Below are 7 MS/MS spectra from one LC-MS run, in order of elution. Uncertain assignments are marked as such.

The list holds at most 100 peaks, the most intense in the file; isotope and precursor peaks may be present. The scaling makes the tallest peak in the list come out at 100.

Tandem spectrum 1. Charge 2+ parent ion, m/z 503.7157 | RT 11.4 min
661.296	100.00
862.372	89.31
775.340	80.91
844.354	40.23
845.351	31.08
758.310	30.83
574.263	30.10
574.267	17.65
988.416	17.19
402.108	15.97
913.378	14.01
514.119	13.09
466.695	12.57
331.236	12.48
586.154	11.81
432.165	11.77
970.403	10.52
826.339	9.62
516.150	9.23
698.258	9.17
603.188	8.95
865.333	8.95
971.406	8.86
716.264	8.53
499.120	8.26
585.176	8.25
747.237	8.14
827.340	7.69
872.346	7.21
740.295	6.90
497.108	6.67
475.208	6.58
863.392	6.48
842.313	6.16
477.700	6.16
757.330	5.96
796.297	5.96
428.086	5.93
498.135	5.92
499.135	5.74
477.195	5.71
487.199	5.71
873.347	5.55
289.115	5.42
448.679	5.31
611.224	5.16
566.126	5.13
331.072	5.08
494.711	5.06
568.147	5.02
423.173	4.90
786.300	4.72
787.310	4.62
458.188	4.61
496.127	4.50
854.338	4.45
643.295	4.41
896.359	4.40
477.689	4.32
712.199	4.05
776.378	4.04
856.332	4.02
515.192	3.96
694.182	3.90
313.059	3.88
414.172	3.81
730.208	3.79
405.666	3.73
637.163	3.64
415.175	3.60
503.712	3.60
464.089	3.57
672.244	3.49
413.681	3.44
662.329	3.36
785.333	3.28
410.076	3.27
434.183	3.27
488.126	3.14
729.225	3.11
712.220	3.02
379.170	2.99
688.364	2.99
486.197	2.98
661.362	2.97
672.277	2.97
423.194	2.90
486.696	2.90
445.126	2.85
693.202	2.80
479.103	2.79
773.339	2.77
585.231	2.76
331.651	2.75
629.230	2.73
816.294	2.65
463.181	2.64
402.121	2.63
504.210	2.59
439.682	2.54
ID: GSSNSY[+79.9663]AIK, probability 99%
Source protein: Small ribosomal subunit protein uS7 (RPS5, P46782)
Position in protein: 183-191
Order not fixed by the main ion series: I8-K9
Peak assignments:
y_5+: 661.296
y_7+: 862.372
y_6+: 775.340
y_7-H2O+: 844.354
y_7-H2O+ 13C: 845.351
y_6-NH3+: 758.310
y_4+: 574.263
int SY[+79.9663]A: 402.108
y_8-NH3++: 466.695
y_3+: 331.236
int NSY[+79.9663]A: 516.150
b_7+: 747.237
y_8++: 475.208
b_8-H2O+: 842.313
y_6-H2O+: 757.330
int SSN: 289.115
int SY[+79.9663]: 331.072
p-H2O++: 494.711
y_7-NH3++: 423.173
y_5-H2O+: 643.295
int SY[+79.9663]AI: 515.192
int SY[+79.9663]-H2O: 313.059
b_7-NH3+: 730.208
b_7-H2O+: 729.225
y_6-H2O++: 379.170

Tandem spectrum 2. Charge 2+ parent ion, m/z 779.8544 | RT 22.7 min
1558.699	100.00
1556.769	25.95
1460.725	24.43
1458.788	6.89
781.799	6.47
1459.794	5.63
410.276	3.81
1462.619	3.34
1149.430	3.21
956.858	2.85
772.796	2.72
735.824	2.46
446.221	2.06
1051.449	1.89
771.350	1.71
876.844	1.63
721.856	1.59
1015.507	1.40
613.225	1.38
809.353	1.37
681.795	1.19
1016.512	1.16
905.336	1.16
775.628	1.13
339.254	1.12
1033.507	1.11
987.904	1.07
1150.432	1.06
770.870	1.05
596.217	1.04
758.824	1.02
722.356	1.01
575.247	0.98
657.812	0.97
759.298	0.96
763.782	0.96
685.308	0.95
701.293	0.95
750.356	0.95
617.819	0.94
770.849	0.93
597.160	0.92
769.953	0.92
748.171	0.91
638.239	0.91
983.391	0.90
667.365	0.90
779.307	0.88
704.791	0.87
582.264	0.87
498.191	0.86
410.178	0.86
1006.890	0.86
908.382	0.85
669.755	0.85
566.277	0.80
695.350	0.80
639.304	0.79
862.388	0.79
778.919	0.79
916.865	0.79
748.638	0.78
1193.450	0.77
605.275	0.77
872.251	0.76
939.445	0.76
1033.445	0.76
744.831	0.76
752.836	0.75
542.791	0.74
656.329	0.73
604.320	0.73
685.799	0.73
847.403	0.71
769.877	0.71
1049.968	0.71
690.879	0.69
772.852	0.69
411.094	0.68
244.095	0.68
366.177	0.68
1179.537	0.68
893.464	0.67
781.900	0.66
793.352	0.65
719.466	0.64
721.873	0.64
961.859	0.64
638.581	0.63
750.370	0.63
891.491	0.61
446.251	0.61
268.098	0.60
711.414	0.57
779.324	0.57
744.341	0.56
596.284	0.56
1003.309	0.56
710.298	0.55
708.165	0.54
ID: APLKPY[+79.9663]PVS[+79.9663]PSDK, probability 70%; or APLKPY[+79.9663]PVSPS[+79.9663]DK, probability 20%
Localization is not certain.
Source protein: Isoleucine--tRNA ligase, cytoplasmic (IARS1, P41252)
Position in protein: 1039-1051
Peak assignments (top candidate):
p+: 1558.699
b_4+: 410.276
y_9+: 1149.430
y_12-NH3++: 735.824
y_4+: 446.221
y_9-H3PO4+: 1051.449
p-NH3++: 771.350
b_9-H3PO4+: 1015.507
y_5+: 613.225
y_7+: 809.353
b_9-H3PO4+ 13C: 1016.512
y_9+ 13C: 1150.432
b_12-H3PO4++: 657.812
b_6+: 750.356
p-H2O++: 770.849
y_12-H3PO4++: 695.350
b_7+: 847.403
y_10-H3PO4+: 1179.537
y_12++: 744.341

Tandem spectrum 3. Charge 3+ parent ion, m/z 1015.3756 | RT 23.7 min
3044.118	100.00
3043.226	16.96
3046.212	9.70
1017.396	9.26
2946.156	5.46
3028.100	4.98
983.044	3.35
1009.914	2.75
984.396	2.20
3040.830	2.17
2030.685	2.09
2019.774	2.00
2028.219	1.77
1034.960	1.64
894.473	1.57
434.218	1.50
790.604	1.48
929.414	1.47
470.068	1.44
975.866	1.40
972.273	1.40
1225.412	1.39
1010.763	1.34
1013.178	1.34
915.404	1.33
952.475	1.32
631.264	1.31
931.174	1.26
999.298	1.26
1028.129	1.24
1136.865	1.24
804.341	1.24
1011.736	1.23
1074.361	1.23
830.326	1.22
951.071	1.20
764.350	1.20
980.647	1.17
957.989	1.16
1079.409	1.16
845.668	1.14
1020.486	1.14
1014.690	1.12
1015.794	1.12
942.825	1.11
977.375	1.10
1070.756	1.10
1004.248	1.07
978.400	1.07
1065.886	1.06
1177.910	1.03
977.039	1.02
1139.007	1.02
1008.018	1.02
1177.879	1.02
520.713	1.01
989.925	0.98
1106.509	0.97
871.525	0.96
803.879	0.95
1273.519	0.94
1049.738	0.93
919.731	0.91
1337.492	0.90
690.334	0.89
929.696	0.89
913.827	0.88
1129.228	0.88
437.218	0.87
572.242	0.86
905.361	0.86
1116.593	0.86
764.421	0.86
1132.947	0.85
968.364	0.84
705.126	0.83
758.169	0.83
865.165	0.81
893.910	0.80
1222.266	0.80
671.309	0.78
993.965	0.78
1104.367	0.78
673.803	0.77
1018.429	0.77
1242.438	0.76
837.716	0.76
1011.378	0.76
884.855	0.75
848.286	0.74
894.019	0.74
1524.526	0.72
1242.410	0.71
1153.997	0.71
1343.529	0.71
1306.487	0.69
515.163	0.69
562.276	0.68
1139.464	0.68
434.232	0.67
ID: NEETS[+79.9663]EESQEDEKQDT[+79.9663]WEQQQMR, probability 15%; or NEET[+79.9663]SEESQEDEKQDT[+79.9663]WEQQQMR, probability 10%; or NEETSEES[+79.9663]QEDEKQDT[+79.9663]WEQQQMR, probability 10%; or NEETS[+79.9663]EES[+79.9663]QEDEKQDTWEQQQMR, probability 10%
Localization is not certain.
Peak assignments (top candidate):
p+: 3044.118
y_3+: 434.218
b_10-H2O+: 1225.412
b_18++: 1177.910
y_5+: 690.334
b_17-H2O++: 1104.367
y_4+: 562.276

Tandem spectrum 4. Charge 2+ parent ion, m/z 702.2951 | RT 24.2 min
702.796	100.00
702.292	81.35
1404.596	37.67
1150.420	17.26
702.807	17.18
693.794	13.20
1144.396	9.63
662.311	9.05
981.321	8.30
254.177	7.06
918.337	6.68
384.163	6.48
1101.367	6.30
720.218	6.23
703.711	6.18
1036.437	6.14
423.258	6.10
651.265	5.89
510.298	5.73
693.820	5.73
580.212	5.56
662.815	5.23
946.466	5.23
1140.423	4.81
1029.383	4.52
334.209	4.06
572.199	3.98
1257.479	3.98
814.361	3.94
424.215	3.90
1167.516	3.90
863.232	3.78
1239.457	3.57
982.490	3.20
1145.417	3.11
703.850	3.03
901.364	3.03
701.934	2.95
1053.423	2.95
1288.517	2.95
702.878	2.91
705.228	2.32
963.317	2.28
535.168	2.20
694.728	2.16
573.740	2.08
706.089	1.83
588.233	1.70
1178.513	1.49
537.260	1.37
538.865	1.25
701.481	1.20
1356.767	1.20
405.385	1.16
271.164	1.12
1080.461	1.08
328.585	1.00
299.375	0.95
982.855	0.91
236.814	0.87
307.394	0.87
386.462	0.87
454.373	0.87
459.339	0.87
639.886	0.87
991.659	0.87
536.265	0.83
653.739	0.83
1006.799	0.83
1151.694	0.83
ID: RPPGY[+79.9663]Y[+79.9663]SYLK, probability 98%
Source protein: Ubiquitin carboxyl-terminal hydrolase 10 (USP10, Q14694)
Position in protein: 155-164
Order not fixed by the main ion series: R1-P2, P3-Y5
Peak assignments:
p++ 13C: 702.796
p++: 702.292
y_8+: 1150.420
b_8+: 1144.396
b_7+: 981.321
y_3+: 423.258
b_5+: 651.265
y_4+: 510.298
b_9+: 1257.479
b_9-H2O+: 1239.457
b_7-H2O+: 963.317

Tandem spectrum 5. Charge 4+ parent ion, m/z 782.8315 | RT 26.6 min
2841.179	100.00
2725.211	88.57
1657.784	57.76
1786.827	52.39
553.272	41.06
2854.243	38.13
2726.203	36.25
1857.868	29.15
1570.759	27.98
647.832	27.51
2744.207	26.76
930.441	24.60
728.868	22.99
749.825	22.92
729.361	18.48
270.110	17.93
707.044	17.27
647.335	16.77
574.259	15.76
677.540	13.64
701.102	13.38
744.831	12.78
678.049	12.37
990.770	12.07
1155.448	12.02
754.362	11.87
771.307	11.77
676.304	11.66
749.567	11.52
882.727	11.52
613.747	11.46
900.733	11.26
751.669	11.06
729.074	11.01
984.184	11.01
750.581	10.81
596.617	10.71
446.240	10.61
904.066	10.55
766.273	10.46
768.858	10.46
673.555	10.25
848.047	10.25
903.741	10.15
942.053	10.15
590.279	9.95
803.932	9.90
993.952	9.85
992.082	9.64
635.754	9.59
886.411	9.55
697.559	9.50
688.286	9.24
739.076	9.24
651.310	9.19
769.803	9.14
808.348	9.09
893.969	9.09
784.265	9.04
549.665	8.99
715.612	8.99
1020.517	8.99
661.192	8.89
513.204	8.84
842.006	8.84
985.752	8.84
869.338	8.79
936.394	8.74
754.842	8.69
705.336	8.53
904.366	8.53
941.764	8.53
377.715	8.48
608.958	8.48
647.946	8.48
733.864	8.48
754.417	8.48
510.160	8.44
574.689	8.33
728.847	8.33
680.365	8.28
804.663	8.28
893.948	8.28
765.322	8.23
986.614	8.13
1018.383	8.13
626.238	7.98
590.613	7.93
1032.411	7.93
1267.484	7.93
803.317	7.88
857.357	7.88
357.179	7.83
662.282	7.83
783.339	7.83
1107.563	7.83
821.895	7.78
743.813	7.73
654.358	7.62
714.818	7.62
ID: GTEPSTDGETS[+79.9663]EAESNYSVSEHHDTILR, probability 25%; or GTEPS[+79.9663]TDGETSEAESNYSVSEHHDTILR, probability 20%; or GTEPSTDGET[+79.9663]SEAESNYSVSEHHDTILR, probability 15%; or GT[+79.9663]EPSTDGETSEAESNYSVSEHHDTILR, probability 15%
Localization is not certain.
Peak assignments (top candidate):
y_25+: 2841.179
y_14+: 1657.784
y_15+: 1786.827
y_14+++: 553.272
y_16+: 1857.868
y_13+: 1570.759
y_12++: 728.868
b_3-H2O+: 270.110
y_11++: 647.335
y_7++: 446.240
y_17++: 993.952
b_7+: 688.286
y_8+: 1020.517
y_6++: 377.715
y_6+: 754.417
y_9+: 1107.563

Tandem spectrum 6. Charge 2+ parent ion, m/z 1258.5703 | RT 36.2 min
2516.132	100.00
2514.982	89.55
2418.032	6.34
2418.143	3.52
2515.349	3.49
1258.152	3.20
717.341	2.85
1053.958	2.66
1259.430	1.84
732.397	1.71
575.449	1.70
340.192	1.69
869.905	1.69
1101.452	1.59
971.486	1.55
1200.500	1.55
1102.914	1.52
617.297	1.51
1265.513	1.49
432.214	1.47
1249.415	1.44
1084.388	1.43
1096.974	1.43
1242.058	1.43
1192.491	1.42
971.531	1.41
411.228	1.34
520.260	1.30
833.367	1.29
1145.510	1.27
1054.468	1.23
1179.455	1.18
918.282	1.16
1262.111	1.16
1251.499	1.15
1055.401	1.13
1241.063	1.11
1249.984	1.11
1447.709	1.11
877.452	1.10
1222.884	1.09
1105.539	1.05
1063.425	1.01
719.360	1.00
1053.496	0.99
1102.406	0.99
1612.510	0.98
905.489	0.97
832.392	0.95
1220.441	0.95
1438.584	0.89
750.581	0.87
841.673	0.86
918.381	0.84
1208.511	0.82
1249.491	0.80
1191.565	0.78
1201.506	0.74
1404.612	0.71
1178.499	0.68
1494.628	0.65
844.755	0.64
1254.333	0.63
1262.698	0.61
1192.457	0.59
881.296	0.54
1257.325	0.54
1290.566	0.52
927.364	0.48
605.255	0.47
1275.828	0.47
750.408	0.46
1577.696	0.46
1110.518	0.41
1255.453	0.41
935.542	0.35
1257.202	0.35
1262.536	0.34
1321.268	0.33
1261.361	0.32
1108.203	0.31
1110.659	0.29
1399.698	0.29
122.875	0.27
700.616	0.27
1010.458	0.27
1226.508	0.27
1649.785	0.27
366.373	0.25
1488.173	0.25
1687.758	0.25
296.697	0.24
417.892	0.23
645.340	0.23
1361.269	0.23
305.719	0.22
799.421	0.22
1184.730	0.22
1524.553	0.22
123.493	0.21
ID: EPALPLEPDSGGNTS[+79.9663]PGVTANGEAR, probability 45%; or EPALPLEPDSGGNT[+79.9663]SPGVTANGEAR, probability 10%
Localization is not certain.
Peak assignments (top candidate):
b_7-H2O+: 732.397
y_10+: 971.486
y_6+: 617.297
y_4+: 432.214
b_4+: 411.228
y_23++: 1145.510
b_7+: 750.408

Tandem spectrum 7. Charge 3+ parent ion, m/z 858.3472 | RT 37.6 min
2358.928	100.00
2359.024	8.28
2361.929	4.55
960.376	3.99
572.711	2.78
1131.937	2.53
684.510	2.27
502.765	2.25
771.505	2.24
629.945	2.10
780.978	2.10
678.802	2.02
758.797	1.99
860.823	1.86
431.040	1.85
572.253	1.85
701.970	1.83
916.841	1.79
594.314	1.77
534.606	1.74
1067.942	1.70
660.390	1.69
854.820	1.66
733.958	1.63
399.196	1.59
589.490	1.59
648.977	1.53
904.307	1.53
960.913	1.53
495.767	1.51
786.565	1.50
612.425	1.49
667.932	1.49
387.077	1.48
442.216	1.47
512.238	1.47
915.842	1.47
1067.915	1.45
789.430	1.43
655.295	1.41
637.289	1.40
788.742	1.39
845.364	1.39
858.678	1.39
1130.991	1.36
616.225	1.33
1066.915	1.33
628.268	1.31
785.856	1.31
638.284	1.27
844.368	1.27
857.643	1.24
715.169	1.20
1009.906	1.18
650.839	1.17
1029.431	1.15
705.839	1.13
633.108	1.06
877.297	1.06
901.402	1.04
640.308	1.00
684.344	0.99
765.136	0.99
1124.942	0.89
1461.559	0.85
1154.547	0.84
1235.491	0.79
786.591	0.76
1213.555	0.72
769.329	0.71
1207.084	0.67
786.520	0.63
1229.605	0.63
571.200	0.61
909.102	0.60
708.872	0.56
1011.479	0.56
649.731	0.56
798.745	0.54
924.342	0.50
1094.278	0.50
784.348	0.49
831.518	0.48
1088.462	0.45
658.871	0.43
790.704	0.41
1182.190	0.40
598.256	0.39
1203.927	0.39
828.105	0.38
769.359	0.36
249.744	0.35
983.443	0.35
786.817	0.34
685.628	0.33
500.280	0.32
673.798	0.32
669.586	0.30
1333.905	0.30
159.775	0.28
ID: DVPEDVAQEMVESGY[+79.9663]VC[+57.0215]EGDHK, probability 85%
Source protein: Serine/threonine-protein kinase WNK1 (WNK1, Q9H4A3)
Position in protein: 531-552
Order not fixed by the main ion series: D1-V2, P3-E4, D5-V6, Q8-E9, M10-V11, G14-Y15, V16-G19, D20-K22
Peak assignments:
y_20+: 2358.928
y_9++: 572.711
y_3+: 399.196
int PEDVA: 512.238
y_15-NH3++: 915.842
b_6+: 655.295
b_6-H2O+: 637.289
y_10++: 616.225
y_18++: 1066.915
y_7+: 844.368
b_11+: 1213.555
y_15++: 924.342
b_9+: 983.443

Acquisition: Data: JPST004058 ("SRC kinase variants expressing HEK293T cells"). Organism: Homo sapiens. Digestion enzyme: trypsin.